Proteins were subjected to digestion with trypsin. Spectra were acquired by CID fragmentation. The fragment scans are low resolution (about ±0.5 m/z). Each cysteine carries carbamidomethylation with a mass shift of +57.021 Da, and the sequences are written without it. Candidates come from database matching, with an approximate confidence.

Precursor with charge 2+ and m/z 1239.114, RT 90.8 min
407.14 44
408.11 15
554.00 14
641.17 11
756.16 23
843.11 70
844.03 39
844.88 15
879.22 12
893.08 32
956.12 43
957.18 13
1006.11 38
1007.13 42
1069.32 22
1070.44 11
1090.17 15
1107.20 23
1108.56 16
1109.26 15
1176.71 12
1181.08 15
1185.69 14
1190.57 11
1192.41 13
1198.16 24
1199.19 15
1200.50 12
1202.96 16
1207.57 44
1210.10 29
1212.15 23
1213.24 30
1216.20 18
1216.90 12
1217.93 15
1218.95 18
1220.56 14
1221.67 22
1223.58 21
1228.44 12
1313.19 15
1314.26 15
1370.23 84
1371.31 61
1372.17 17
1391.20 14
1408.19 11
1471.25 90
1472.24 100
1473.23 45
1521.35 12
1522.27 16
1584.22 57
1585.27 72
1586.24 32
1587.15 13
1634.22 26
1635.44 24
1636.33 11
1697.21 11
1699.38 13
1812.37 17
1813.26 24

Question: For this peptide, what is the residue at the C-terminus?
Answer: K = lysine.

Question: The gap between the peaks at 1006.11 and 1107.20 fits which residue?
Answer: The gap comes to 101.09. The residue that fits is threonine (T), residue mass 101.05.

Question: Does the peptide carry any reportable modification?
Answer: Yes, it bears oxidation on M1.

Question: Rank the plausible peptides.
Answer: M(ox)LLYQDIITGDELLSDSFPYK
How sure: 0.99

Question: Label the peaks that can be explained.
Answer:
407.14,y3+
408.11,y3+ M+1
554.00,y4+
641.17,y5+
756.16,y6+
843.11,y7+
844.03,y7+ M+1
893.08,b7+
956.12,y8+
957.18,y8+ M+1
1006.11,b8+
1069.32,y9+
1070.44,y9+ M+1
1090.17,b9-NH3+
1107.20,b9+
1198.16,y10+
1199.19,y10+ M+1
1313.19,y11+
1314.26,y11+ M+1
1370.23,y12+
1371.31,y12+ M+1
1391.20,b12-NH3+
1408.19,b12+
1471.25,y13+
1472.24,y13+ M+1
1521.35,b13+

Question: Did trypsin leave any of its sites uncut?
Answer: The peptide contains none.

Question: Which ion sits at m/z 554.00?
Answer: The peak at m/z 554.00 is assigned to y4+, which represents the last 4 residues (FPYK), charge 1+.

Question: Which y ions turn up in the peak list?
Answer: y3, y4, y5, y6, y7, y8, y9, y10, y11, y12 and y13.